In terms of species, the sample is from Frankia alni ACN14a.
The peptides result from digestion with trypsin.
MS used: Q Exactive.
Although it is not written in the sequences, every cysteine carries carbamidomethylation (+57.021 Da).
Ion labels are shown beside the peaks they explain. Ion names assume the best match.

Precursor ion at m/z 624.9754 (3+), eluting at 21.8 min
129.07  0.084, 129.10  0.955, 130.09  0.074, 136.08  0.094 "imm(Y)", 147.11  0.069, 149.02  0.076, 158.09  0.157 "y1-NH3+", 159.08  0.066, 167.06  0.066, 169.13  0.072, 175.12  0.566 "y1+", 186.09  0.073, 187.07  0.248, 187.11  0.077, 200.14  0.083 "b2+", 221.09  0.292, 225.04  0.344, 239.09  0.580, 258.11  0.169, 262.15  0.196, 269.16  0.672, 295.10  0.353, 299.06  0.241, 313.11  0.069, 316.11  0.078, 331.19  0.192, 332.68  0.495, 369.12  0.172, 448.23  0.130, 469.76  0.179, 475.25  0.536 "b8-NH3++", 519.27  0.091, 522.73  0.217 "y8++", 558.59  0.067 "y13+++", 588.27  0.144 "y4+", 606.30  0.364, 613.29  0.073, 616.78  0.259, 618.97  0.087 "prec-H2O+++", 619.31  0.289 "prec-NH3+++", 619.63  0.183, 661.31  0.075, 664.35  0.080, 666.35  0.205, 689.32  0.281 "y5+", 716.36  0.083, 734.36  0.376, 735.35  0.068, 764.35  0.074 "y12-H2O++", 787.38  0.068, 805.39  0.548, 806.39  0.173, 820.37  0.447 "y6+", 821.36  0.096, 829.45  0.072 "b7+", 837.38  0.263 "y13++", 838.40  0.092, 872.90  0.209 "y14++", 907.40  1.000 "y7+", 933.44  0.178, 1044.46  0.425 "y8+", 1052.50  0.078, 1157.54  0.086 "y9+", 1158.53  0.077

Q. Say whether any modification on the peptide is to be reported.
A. No, none.

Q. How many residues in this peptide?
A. Length: 15 residues.

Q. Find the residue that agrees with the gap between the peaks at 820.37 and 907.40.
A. gap=87.03; residue=serine (S); residue mass=87.03

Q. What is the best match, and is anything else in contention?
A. {"KAKEQMLHSMTYSYR": 0.99}